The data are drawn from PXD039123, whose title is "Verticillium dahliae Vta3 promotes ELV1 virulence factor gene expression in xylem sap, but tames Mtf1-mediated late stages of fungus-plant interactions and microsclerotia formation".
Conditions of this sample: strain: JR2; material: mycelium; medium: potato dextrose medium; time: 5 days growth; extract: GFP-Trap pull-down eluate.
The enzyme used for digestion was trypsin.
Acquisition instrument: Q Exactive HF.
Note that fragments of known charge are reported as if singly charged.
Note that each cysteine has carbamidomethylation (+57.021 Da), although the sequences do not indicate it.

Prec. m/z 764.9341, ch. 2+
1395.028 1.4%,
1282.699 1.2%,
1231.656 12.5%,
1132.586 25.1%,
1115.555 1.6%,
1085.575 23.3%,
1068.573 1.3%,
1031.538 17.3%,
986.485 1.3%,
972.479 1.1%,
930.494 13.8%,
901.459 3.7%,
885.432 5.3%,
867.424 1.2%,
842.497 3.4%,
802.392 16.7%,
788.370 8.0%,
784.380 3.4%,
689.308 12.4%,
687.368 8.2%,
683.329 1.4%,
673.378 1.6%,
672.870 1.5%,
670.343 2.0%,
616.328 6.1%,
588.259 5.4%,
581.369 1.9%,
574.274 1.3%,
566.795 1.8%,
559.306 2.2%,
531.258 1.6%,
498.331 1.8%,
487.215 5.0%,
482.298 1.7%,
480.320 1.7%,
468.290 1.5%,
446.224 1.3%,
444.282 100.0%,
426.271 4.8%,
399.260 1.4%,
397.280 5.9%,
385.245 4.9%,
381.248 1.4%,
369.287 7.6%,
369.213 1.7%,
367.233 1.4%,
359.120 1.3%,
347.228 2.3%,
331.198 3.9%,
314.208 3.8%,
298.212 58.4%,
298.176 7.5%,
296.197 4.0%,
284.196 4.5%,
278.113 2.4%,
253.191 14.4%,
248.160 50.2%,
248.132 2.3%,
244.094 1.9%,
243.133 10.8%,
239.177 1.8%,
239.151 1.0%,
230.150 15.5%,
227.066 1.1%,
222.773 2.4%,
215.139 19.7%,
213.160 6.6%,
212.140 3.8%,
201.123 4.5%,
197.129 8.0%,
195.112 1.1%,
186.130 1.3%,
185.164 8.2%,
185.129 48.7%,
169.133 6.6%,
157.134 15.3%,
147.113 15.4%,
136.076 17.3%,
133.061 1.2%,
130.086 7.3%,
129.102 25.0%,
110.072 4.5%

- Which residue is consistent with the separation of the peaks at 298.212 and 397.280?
  The distance between the peaks is 99.068, which fits the residue mass of valine (V), 99.068.

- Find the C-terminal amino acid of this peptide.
  The residue is lysine (K).

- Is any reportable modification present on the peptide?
  The answer is no.

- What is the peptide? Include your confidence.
  LAIVTTKDQDPVTK
Conf.: 99%
Alternatives: none close

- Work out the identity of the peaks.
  {"444.282": "y4", "298.212": "b3", "248.160": "y2", "185.129": "b2", "1132.586": "y10", "129.102": "y1-H2O", "1085.575": "b10", "1031.538": "y9", "802.392": "y7", "230.150": "y2-H2O", "147.113": "y1", "157.134": "a2", "930.494": "y8", "1231.656": "y11", "687.368": "y6", "185.164": "IV-CO internal", "197.129": "PV internal", "369.287": "a4", "298.176": "PVT internal", "130.086": "y1-NH3", "169.133": "PV-CO internal", "213.160": "IV internal", "616.328": "y11++", "397.280": "b4", "487.215": "KDQD internal", "385.245": "AIVT internal", "426.271": "y4-H2O", "284.196": "AIV internal", "201.123": "VT internal", "296.197": "IVT-H2O internal", "331.198": "TTK internal", "314.208": "IVT internal", "784.380": "y7-H2O", "842.497": "b8", "347.228": "y3", "559.306": "y5", "670.343": "y6-NH3", "244.094": "DQ internal", "581.369": "b6-H2O", "498.331": "b5", "566.795": "y10++", "480.320": "b5-H2O", "1115.555": "y10-NH3", "673.378": "y12++ M+1", "672.870": "y12++", "359.120": "DQD internal", "186.130": "b2 M+1", "446.224": "TTKD internal"}